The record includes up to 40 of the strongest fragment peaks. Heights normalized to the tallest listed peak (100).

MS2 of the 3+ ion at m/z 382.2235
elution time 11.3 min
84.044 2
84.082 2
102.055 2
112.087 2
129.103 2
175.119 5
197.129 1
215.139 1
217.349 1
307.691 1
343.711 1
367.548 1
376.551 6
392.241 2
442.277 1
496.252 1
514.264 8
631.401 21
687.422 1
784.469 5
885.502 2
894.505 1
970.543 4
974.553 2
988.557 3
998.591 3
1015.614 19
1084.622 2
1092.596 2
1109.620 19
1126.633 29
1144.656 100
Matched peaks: 175.119 y1 | 631.401 y5 | 1015.614 y8 | 514.264 b4 | 970.543 b8 | 307.691 y5-NH3++ | 885.502 y7-NH3 | 998.591 y8-NH3 | 496.252 b4-H2O | 102.055 a1 | 215.139 a2 | 376.551 precursor-NH3+++ | 1144.656 precursor | 84.044 imm. E-H2O | 84.082 imm. K-NH3 | 112.087 imm. R-NH3
Peptide: EIRDKATRR
Assignment confidence: 0.90
Modified residues: none
Formula: C46H85N19O15
Calculated mass: 1143.6473 Da
Precursor mass error: +1.2 ppm
Source protein: RNA-binding protein NOB1 (NOB1, Q9ULX3)
Taxon: Homo sapiens

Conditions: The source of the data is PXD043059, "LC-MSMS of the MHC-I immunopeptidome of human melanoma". The analysed material came from Homo sapiens. Sample conditions: extract: MHC class I immunoprecipitated peptides. Measurement was carried out with no protease digestion. Tandem mass spectra were obtained on orbitrap.